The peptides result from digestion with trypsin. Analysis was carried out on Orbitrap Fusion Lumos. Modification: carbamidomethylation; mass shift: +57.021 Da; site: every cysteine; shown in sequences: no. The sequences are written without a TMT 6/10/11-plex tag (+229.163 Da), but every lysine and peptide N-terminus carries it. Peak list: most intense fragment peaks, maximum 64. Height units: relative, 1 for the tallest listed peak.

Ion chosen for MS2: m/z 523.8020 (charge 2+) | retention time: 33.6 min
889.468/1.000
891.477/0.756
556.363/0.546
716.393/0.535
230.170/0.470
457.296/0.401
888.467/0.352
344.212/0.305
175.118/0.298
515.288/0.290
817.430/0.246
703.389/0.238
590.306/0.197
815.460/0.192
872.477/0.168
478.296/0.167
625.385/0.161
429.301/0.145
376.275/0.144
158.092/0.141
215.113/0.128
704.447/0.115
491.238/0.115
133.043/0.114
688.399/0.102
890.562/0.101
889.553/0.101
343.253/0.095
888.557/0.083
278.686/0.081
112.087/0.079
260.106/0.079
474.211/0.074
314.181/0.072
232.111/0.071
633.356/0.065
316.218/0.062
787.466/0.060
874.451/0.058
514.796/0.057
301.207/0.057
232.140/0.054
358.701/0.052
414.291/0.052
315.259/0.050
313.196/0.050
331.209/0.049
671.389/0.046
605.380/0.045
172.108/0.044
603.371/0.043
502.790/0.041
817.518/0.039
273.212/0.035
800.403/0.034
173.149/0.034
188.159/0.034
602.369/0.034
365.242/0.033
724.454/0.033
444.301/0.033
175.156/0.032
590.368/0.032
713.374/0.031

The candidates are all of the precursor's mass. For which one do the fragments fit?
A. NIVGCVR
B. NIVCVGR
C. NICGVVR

B, that is, NIVCVGR. Totals of matched b and y ions: 8 for A, 12 for B and 6 for C.

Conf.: 99%
What each peak is: {"112.09": "immonium R-NH3", "133.04": "immonium C(cam)", "158.09": "y1-NH3", "175.12": "y1", "215.11": "y2-NH3", "230.17": "whole tag", "232.11": "int(VC-CO)", "232.14": "y2", "260.11": "int(VC)", "313.20": "y3-H2O", "314.18": "y3-NH3", "316.22": "a1", "331.21": "y3", "344.21": "b1", "429.30": "a2", "457.30": "b2", "474.21": "y4-NH3", "491.24": "y4", "514.80": "parent-H2O++", "515.29": "parent-NH3++", "556.36": "b3", "590.31": "y5", "688.40": "a4", "703.39": "y6", "716.39": "b4", "787.47": "a5", "815.46": "b5", "872.48": "b6"}